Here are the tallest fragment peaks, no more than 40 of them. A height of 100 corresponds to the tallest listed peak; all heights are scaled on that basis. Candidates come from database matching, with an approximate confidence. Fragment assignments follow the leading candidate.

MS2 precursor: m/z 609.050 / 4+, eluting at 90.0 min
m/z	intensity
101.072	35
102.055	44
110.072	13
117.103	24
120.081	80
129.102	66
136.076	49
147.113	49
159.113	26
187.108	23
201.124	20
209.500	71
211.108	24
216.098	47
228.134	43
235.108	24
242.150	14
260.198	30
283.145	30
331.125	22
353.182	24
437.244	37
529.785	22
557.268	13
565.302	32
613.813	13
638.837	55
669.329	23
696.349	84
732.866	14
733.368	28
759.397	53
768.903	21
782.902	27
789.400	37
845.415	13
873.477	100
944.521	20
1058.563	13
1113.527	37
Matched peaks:
147.11: y1
873.48: y7
437.24: y7²⁺
944.52: y8
1058.56: y9
529.79: y9²⁺
565.30: y10²⁺
638.84: y11²⁺
696.35: y12²⁺
789.40: y14²⁺
129.10: y1-H2O
759.40: y6-NH3
845.42: y15-NH3²⁺
283.15: a2
159.11: SV-CO internal
187.11: SV internal
101.07: imm Q
102.06: imm E
120.08: imm F
136.08: imm Y
Peptide call: FYQTSVESVDFANAPEESRKK selected as M+1
Probability correct: 90%
Alternative assignments: nothing close
Elemental formula: C107H162N28O37 | Calculated mass: 2431.1656 Da | Backbone bonds with an ion: 8 of 20 | Residues the ladder does not order: F1-E7, S8-V9, P15-K20

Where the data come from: This sample is of Homo sapiens origin. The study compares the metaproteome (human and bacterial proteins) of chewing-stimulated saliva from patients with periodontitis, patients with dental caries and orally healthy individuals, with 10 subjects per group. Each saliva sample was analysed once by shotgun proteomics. Conditions of this sample: material: stimulated saliva; extract: LysC and trypsin digest; method: nano-LC C18 reversed phase, Q Exactive HF, top12 DDA HCD. The proteins had been digested by trypsin. Acquired with HCD fragmentation.